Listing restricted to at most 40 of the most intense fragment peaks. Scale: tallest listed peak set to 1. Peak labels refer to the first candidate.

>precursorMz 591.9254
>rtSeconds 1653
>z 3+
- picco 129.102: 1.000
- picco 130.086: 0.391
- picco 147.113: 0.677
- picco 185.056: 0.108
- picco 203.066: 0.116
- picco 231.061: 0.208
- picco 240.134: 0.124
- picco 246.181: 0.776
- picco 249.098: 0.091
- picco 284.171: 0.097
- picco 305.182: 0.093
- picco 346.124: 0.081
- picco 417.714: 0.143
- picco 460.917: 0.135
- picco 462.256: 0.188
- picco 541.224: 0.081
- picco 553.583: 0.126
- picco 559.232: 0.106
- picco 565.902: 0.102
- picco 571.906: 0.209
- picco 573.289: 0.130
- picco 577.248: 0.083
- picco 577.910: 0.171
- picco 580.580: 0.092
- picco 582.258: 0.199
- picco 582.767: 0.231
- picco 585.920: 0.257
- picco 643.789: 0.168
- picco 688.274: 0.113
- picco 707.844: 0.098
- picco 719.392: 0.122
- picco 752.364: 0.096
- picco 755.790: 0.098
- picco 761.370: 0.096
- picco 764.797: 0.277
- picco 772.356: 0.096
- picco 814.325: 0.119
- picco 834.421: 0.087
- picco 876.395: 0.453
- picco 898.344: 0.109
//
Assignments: y1 +K 147.113; y2 +V 246.181; y4 +SE 462.256; y6 +KE 719.392; y7 +D 834.421; y7++ 417.714; y11++ 643.789; y12++ +K 707.844; y13++ +E 772.356; y14+++ +D 553.583; b2 +DD 231.061; b5 +EKA 559.232; b6 +E 688.274; b13++ 764.797; b14++ +V 814.325; y1-H2O 129.102; y1-NH3 130.086; y5-H2O 573.289; b5-H2O 541.224; b13-H2O++ 755.790; a2 203.066; p-H2O+++ 585.920; int. ESE 346.124
Interpretation: DDEKAETEDKESEVK and a sodium ion in place of a proton (+21.982 Da), position not fixed by the fragments
ID confidence: 90%
Not ruled out: none
Precursor neutral mass: 1772.754 Da

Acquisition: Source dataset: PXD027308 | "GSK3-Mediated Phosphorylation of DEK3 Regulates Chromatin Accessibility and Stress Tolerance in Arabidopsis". Biological source: Arabidopsis thaliana. Conditions of this sample: material: seedling nuclei; time: 10 days old; genotype: DEK3 T313D-GFP (phospho-mimic); treatment: GFP immunoprecipitation; extract: anti-GFP pull-down of cross-linked nuclear extract. The digestion used trypsin. Data were collected with HCD fragmentation on Q Exactive.